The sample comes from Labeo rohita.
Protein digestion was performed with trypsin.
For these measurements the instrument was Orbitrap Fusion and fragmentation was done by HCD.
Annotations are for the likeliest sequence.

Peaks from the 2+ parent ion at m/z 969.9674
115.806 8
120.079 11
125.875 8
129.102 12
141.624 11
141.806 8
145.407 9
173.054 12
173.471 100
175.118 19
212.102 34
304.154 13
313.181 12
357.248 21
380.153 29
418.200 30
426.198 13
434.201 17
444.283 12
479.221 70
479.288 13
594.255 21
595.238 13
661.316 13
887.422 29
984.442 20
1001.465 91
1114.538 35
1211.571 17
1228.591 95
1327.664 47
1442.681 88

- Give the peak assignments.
  175.118 -> y1; 304.154 -> y2; 418.200 -> y3; 887.422 -> y7; 1001.465 -> y8; 1114.538 -> y9; 1228.591 -> y10; 1327.664 -> y11; 1442.681 -> y12; 984.442 -> y8-NH3; 1211.571 -> y10-NH3; 380.153 -> b4-H2O; 479.221 -> b5-H2O; 212.102 -> internal PN

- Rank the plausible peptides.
  EGPNVDVNINNQNLNER
Confidence: 99%